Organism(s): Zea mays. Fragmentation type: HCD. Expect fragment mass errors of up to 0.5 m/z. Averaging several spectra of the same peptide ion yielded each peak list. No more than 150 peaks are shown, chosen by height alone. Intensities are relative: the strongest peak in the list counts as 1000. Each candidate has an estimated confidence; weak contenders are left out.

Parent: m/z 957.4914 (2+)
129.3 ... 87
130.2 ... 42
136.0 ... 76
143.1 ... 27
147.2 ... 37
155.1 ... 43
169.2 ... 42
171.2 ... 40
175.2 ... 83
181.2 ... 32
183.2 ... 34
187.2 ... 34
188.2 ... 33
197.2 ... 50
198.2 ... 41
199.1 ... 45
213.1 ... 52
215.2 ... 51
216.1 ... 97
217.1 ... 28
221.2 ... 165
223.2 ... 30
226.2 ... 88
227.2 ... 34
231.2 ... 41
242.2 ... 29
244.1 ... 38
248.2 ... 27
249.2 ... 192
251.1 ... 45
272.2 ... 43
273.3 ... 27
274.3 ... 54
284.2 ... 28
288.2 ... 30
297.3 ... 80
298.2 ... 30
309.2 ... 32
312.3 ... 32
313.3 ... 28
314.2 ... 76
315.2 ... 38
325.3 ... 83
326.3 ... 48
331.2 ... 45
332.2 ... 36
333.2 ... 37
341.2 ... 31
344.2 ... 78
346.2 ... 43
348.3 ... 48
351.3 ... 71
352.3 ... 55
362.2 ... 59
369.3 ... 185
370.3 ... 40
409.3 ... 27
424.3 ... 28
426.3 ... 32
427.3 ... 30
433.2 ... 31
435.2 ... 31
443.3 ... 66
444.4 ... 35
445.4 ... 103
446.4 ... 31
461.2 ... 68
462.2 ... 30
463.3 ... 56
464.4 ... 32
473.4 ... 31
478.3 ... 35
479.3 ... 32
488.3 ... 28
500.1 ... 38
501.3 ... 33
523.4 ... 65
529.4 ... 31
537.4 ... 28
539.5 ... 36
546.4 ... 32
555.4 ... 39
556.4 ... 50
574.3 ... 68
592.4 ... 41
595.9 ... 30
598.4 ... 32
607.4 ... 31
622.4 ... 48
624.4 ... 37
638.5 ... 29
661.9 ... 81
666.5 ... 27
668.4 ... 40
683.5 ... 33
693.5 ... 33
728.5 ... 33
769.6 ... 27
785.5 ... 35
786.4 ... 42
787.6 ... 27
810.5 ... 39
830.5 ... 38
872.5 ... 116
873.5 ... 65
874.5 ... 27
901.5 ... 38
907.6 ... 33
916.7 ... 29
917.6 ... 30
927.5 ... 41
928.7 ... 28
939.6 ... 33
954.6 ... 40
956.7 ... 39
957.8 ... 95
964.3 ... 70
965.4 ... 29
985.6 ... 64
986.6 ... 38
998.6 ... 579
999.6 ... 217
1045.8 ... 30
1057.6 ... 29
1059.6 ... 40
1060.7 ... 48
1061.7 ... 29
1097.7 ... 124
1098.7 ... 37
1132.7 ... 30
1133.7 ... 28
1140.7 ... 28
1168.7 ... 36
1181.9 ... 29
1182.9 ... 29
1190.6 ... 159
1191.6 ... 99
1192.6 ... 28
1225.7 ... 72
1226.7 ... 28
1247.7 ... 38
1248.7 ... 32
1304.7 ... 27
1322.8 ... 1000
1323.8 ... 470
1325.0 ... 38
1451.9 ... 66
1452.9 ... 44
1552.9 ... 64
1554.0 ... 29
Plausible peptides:
* TFLTEPGAVPAFQGEPPR [0.99]
Mods: none; Formula: C88H132N22O26; Theoretical neutral mass: 1912.9683 Da; Matched intensity: 45%
Fragment matches: 175.2 is y1; 221.2 is a2; 231.2 is b2-H2O; 249.2 is b2; 272.2 is y2; 344.2 is b3-H2O; 351.3 is y3-H2O; 362.2 is b3; 369.3 is y3; 370.3 is y3 M+1; 445.4 is b4-H2O; 446.4 is b4-H2O M+1; 463.3 is b4; 555.4 is y5; 574.3 is b5-H2O; 592.4 is b5; 661.9 is y13 2+; 683.5 is y6; 728.5 is b7-H2O; 830.5 is y7; 901.5 is y8; 998.6 is y9; 999.6 is y9 M+1; 1097.7 is y10; 1098.7 is y10 M+1; 1168.7 is y11; 1225.7 is y12; 1226.7 is y12 M+1; 1304.7 is y13-H2O; 1322.8 is y13; 1323.8 is y13 M+1